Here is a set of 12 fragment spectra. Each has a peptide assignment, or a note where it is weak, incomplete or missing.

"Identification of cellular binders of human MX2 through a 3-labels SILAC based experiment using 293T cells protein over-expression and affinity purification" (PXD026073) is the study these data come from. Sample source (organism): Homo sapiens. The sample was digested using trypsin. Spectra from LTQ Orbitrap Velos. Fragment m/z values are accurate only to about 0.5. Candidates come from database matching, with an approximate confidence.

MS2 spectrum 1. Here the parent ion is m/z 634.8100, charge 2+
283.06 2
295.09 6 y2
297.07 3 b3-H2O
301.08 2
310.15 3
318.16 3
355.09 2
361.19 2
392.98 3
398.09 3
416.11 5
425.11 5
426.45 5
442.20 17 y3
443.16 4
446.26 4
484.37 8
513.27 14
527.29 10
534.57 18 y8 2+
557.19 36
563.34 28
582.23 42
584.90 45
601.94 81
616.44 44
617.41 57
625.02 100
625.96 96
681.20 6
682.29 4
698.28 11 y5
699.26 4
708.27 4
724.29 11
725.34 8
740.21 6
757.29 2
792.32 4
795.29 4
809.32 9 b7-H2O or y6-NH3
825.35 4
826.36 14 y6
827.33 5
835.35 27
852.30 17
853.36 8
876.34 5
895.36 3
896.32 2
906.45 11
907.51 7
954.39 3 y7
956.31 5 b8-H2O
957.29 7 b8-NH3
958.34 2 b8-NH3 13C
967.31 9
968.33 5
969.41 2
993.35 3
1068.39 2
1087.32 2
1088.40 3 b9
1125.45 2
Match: EANQQQQFNR(+6.02)
Reliability: almost certain

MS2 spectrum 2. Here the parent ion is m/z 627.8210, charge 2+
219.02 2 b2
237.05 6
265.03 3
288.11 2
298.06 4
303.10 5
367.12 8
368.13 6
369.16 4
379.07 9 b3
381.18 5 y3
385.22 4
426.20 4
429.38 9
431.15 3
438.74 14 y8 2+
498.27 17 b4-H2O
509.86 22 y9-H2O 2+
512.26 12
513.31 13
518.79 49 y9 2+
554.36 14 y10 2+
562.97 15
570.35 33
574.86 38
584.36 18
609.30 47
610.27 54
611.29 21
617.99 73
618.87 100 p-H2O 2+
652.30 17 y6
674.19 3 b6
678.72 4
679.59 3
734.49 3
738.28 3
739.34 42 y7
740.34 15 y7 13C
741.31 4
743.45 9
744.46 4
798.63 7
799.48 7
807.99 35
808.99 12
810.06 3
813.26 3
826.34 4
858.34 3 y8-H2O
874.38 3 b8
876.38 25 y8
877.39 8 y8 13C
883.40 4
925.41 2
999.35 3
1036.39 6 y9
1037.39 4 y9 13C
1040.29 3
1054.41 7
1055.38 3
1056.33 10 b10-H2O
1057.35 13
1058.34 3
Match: FAC(+57.02)HSASLTVR(+6.02)
Reliability: almost certain

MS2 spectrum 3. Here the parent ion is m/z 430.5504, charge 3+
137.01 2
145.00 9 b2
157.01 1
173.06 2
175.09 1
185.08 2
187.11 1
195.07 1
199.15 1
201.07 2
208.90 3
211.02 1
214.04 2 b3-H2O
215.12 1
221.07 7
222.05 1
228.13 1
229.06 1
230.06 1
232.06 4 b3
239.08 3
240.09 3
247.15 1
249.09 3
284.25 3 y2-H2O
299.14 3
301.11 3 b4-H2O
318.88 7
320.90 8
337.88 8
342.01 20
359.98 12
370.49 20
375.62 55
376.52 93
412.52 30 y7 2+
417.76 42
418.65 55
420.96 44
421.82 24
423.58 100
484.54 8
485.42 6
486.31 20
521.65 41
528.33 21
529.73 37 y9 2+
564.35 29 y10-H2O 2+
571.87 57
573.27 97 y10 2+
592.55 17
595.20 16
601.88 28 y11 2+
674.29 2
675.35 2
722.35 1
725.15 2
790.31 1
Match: SGSSFVHQASFK(+8.01)
Reliability: almost certain

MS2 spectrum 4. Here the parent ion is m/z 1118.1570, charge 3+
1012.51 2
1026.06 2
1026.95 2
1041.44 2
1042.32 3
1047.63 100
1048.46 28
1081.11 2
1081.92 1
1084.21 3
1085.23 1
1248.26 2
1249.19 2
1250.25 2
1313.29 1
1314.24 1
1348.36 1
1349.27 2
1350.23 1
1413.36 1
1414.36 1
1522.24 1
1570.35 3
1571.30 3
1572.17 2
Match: LTPGC(+57.02)EAEAETEAIC(+57.02)FFVQQFTDM(+15.99)EHNR(+6.02)
Reliability: about even

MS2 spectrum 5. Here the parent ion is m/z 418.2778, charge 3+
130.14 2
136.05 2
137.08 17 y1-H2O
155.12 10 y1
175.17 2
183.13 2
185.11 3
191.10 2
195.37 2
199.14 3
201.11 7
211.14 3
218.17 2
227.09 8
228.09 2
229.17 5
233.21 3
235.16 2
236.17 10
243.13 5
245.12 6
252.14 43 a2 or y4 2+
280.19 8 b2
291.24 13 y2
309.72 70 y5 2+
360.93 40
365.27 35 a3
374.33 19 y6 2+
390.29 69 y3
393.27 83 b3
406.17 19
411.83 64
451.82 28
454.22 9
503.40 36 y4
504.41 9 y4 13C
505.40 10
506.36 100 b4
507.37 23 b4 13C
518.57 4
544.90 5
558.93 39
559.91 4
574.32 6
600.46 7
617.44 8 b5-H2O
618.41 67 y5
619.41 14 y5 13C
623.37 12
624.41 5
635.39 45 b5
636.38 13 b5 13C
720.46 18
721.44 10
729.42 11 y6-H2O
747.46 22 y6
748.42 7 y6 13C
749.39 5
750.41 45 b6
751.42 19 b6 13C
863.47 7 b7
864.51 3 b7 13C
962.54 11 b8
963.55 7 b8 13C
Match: R(+10.01)LLLEDLVK(+8.01)K(+8.01)
Reliability: almost certain

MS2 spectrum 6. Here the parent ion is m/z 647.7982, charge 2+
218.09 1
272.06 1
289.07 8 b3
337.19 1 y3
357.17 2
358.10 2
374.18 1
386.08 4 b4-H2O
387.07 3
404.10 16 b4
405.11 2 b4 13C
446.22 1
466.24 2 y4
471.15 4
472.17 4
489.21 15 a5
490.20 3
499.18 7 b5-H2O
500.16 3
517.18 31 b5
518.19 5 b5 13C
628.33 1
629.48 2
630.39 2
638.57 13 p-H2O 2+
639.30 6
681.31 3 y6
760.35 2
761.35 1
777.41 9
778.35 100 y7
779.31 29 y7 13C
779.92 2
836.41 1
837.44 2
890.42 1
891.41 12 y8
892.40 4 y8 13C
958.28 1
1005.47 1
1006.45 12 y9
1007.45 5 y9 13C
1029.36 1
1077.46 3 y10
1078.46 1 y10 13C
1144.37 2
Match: C(+57.02)GADIPSQEADK(+4.03)
Reliability: almost certain

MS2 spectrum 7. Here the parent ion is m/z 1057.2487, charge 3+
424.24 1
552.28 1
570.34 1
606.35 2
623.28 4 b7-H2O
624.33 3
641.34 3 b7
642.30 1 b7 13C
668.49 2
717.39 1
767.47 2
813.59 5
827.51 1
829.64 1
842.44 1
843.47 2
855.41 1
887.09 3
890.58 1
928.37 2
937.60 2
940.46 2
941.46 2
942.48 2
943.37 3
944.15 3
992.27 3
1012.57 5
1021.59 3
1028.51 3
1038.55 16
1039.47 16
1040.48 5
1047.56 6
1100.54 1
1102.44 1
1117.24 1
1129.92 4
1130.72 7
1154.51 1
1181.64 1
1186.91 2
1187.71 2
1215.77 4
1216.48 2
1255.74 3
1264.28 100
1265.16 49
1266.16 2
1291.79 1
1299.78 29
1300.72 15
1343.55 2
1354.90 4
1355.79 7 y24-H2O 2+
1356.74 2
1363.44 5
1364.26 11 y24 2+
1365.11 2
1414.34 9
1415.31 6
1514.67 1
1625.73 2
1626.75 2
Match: LGGLTQAPGNPVLAVQINQDK(+6.02)NFAFLEFR(+6.02)
Reliability: highly likely

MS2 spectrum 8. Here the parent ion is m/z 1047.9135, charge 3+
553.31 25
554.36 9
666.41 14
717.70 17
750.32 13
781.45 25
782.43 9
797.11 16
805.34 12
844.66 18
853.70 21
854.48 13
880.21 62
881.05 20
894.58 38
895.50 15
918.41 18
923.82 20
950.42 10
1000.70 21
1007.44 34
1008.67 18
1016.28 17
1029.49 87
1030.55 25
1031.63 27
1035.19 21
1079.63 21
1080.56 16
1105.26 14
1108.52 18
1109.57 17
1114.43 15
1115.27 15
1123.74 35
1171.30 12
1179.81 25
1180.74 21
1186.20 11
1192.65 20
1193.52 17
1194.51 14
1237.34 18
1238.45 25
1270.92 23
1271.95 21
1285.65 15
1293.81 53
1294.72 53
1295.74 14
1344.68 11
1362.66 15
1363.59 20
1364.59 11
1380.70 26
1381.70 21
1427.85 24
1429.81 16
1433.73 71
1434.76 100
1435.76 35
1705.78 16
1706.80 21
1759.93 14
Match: not identified

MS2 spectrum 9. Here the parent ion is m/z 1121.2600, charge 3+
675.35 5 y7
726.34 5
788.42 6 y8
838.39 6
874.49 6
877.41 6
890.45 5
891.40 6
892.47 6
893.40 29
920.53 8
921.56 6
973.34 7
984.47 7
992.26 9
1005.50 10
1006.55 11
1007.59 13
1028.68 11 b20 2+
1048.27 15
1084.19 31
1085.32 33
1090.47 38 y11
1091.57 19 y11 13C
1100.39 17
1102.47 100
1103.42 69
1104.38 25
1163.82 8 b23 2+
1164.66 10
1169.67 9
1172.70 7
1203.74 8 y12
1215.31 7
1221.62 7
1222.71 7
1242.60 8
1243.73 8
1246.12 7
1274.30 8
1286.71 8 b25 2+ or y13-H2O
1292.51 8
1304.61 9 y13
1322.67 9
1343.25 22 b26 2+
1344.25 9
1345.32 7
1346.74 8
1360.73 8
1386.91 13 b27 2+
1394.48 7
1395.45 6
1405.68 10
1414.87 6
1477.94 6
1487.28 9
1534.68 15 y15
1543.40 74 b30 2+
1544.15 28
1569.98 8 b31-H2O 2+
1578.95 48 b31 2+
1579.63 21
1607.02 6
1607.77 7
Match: EKGFDQAPVVDEAGVILGMVTLGNMLSSLLAGK picked at isotope +2
Reliability: more likely than not
Next best: EKGFDQ(+0.98)APVVDEAGVILGMVTLGNMLSSLLAGK picked at isotope +1 (less likely)
The extra dalton could be deamidation or an isotope peak.

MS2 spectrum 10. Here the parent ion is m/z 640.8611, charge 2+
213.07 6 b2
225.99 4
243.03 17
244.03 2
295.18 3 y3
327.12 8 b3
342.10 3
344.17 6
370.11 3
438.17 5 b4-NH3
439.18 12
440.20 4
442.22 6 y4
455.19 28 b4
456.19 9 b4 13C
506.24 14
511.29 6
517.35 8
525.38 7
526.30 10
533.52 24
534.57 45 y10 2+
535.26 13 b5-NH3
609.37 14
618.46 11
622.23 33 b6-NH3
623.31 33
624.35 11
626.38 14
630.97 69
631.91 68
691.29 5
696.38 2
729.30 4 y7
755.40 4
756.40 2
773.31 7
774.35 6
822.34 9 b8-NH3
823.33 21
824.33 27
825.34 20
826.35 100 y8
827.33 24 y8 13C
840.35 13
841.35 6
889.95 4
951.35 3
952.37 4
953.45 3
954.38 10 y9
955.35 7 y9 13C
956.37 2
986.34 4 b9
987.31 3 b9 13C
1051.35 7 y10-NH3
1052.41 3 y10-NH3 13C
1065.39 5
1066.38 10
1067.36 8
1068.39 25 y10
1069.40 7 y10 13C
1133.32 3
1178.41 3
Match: IVNQPSSLFGSK(+4.03)
Reliability: almost certain

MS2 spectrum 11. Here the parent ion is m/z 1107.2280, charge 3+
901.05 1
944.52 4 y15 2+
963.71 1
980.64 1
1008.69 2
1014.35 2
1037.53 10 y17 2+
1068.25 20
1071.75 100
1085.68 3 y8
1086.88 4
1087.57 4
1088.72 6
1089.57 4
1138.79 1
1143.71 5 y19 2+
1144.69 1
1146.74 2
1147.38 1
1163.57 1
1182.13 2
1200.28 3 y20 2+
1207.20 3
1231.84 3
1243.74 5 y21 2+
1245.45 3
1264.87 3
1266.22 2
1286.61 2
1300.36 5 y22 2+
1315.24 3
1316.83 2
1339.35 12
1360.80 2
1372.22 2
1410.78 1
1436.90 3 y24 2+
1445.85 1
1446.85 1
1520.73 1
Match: FEGLC(+57.02)LLSLLVGESPTELFQQHC(+57.02)VSWLR picked at isotope +1
Reliability: highly likely

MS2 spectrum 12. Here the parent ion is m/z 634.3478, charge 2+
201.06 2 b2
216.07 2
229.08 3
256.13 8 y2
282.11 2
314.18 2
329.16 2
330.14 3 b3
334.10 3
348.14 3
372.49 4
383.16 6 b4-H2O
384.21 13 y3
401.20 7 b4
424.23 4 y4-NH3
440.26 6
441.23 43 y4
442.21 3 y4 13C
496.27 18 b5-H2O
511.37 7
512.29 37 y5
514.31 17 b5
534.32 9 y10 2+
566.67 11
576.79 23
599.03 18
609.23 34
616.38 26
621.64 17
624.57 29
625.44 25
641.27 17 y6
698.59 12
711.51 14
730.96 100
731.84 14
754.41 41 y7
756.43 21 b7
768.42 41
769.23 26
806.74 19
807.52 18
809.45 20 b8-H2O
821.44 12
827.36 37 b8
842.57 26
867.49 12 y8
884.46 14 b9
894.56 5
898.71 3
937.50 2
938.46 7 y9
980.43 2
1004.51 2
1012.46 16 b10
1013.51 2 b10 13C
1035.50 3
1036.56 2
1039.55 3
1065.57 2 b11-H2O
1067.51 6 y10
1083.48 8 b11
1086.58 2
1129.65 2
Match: SIEALLEAGQAR(+10.01)
Reliability: almost certain